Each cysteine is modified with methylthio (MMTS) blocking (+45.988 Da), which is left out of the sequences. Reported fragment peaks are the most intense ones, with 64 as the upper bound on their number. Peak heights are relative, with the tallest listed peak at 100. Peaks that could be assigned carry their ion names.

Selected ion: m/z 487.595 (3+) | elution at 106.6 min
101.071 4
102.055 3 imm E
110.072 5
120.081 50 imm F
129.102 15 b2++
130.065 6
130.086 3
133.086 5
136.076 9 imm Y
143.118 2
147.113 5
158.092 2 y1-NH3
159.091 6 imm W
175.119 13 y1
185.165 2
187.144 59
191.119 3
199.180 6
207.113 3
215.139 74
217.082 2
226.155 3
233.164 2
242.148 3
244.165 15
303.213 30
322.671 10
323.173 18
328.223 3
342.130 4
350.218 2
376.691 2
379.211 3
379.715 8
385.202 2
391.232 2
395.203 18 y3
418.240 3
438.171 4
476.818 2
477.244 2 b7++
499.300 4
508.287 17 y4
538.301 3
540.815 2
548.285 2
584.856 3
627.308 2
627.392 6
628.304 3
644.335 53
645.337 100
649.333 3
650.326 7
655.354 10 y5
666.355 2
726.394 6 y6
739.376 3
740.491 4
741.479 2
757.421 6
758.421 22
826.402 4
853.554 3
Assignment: KKYWEAFLGYR
Confidence: very strong
Formula: C72H101N17O16 | Organism: Saccharomyces cerevisiae | Stretches of unproven order: Y3-E5, G9-Y10
Likely interfering peptide: VIHGQDFQFFPK, charge 3, m/z 488.25; its peaks: y1 147.113, y2 244.165, b3 350.218, y3 391.232, y4 538.301, b6 650.326

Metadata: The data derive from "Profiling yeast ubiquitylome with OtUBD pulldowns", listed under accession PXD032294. Organism: Saccharomyces cerevisiae. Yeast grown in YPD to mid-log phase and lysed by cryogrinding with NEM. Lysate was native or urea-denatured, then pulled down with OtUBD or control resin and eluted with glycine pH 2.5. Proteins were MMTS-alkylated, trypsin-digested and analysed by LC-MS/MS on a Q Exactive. Sample details: material: whole cell lysate, affinity pulldown eluate; medium: YPD; time: mid-exponential phase. The peptides come from proteins digested with trypsin. Instrument of acquisition: Q Exactive.